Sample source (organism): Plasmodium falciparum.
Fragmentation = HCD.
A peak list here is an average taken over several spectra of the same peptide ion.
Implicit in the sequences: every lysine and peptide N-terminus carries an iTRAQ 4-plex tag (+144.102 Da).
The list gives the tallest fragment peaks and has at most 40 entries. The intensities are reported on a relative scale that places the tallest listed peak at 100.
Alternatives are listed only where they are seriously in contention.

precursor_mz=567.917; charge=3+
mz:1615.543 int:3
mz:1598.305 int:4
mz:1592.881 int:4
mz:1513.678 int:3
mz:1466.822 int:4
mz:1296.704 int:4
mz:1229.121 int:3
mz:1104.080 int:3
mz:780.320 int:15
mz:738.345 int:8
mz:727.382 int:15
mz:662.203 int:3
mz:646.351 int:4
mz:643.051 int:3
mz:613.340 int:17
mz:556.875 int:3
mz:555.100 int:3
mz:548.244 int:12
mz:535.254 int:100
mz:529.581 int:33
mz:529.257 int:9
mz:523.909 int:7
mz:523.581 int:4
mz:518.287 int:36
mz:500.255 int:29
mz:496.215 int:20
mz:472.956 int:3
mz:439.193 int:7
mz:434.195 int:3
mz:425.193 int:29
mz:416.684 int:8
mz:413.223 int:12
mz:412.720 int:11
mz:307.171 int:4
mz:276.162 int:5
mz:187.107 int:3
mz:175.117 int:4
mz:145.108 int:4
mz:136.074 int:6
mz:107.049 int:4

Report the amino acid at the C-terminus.
R, that is, arginine.

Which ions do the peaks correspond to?
136.07: Imm-Y
145.11: whole tag
175.12: y1
276.16: y2
307.17: y5²⁺
412.72: y7²⁺
413.22: y3
434.20: b3
496.22: y8²⁺
500.26: y4
535.25: precursor-H3PO4³⁺
548.24: b4
613.34: y5
727.38: y6
780.32: b6-H3PO4

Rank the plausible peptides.
* DSSNYS[Phospho]PNLSHTR (confidence 99%)